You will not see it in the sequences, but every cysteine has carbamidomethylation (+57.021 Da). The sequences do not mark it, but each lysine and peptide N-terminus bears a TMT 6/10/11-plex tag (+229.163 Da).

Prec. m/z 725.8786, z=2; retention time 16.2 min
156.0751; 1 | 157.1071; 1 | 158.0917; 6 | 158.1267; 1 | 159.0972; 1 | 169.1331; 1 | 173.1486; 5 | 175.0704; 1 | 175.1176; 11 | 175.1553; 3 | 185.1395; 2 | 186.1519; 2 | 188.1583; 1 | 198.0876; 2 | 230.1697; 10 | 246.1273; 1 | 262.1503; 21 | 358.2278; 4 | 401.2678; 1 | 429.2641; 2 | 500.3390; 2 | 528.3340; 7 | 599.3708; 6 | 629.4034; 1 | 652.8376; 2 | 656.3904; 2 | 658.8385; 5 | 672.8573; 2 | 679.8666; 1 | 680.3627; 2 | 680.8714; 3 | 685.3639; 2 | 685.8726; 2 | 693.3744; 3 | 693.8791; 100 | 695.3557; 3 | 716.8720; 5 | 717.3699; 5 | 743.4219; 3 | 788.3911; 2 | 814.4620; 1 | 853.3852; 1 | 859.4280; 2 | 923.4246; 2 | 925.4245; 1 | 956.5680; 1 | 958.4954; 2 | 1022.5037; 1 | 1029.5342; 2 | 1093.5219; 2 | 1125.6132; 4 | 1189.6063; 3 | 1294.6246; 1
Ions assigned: y1 (175.1176), y2 (262.1503), y9 (923.4246), y11 (1093.5219), b1 (358.2278), b2 (429.2641), b3 (528.3340), b4 (599.3708), b5 (656.3904), b6 (743.4219), b7 (814.4620), b10 (1189.6063), y1-H2O (157.1071), y1-NH3 (158.0917), y8-CH4SO (788.3911), y9-CH4SO (859.4280), y10-CH4SO (958.4954), y11-CH4SO (1029.5342), b10-CH4SO (1125.6132), a2 (401.2678), a3 (500.3390), precursor-CH4SO^2 (693.8791), precursor-H2O^2 (716.8720), precursor-NH3^2 (717.3699), tag ion (230.1697), y1-NH3 iso1 (159.0972)
Leading candidate: QAVAGSAM(ox)LDSR, 99%
Chemical formula: C56[13C]4H104N17[15N]O21S | Explained intensity: 80% | Cleavages seen: 9 of 11 | Order not fixed by the main ion series: M8-D10

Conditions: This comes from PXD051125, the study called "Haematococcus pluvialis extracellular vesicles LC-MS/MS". Recorded for this sample: organism: Haematococcus pluvialis; material: extracellular vesicles from culture medium; treatment: high light (350 µmol/m2/s) and sodium acetate (45 mM) stress; extract: exosome protein extraction kit, tryptic peptides; method: TMT labelling, HPLC fractionation, LC-MS/MS. The proteins were cleaved with trypsin.